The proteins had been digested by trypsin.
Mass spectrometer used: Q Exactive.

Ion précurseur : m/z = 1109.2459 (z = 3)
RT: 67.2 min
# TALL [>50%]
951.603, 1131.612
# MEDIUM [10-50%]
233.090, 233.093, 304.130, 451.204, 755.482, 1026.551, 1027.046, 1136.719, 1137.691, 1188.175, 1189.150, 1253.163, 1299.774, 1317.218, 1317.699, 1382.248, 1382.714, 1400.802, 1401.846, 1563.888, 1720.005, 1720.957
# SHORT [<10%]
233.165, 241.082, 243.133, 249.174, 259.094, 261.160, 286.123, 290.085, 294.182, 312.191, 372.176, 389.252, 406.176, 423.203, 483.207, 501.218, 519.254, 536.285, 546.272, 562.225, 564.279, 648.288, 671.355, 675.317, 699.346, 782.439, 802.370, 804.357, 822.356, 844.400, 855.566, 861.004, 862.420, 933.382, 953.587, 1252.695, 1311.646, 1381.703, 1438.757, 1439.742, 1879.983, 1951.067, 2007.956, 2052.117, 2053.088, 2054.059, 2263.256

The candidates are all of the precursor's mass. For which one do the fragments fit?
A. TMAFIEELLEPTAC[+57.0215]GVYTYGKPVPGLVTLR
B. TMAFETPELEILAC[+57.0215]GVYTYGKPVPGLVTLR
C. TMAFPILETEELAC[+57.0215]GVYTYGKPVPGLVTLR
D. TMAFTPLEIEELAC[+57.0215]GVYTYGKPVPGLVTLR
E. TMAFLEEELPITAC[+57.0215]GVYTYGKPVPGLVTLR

Candidate E. Matched b and y ions stand at 21 for A, 14 for B, 14 for C, 14 for D and 23 for E.

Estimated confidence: very strong
Ion assignments: b2 233.093 | internal FL-CO 233.165 | internal EE-H2O 241.082 | internal LE 243.133 | internal EE 259.094 | internal FL 261.160 | b3-H2O 286.123 | internal PVP 294.182 | b3 304.130 | internal PIT 312.191 | internal LEE 372.176 | y3 389.252 | a4 423.203 | b4 451.204 | internal LEEE 501.218 | b5-H2O 546.272 | b5 564.279 | b6-H2O 675.317 | y7 755.482 | y14^2+ 782.439 | b7-H2O 804.357 | b7 822.356 | y9 951.603 | y19^2+ 1026.551 | y19^2+ 13C 1027.046 | y21^2+ 1131.612 | y11 1136.719 | y22^2+ 1188.175 | y23^2+ 1252.695 | y12 1299.774 | y24^2+ 1317.218 | y25^2+ 1381.703 | y13 1400.802 | y14 1563.888 | y16 1720.005 | y17 1879.983 | y18 1951.067 | y19 2052.117